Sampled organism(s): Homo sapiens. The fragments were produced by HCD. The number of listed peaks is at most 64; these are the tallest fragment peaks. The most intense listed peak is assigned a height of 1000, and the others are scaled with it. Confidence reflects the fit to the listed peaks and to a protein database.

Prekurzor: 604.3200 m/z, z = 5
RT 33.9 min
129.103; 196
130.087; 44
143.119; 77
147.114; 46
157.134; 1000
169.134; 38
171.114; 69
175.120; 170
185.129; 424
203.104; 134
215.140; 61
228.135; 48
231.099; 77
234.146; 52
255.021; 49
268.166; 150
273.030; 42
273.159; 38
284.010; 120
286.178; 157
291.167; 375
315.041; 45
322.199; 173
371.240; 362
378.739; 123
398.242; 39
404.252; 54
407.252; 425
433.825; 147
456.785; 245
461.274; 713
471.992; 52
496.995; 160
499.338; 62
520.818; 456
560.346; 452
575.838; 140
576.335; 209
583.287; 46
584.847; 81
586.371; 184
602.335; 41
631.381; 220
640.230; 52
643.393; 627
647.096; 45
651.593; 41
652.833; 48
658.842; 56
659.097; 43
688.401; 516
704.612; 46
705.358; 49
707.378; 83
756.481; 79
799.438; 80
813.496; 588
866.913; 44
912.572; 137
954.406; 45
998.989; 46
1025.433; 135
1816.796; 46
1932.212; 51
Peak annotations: 175.12 [y1], 215.14 [y6+++], 228.14 [int. GAV], 268.17 [int. ALT-H2O], 273.16 [int. GSK], 286.18 [int. ALT], 322.20 [y6++], 371.24 [y3], 378.74 [y7++], 398.24 [y8-H2O++], 407.25 [y8++], 456.79 [y9++], 499.34 [y4], 520.82 [y11++], 575.84 [y12-H2O++], 576.34 [y12-NH3++], 584.85 [y12++], 586.37 [y5], 643.39 [y6], 756.48 [y7], 813.50 [y8], 912.57 [y9]
Peptide: KFTDELEQKRALTEC[+57.0215]QGAVGLGSKPVR
Certainty: strong
Runners-up: -
Elemental formula: C129H217N39O42S
Calculated mass: 3016.5764 Da
Cleavages seen: 10 of 26
Species: Homo sapiens
Precursor neutral mass: 3016.564 Da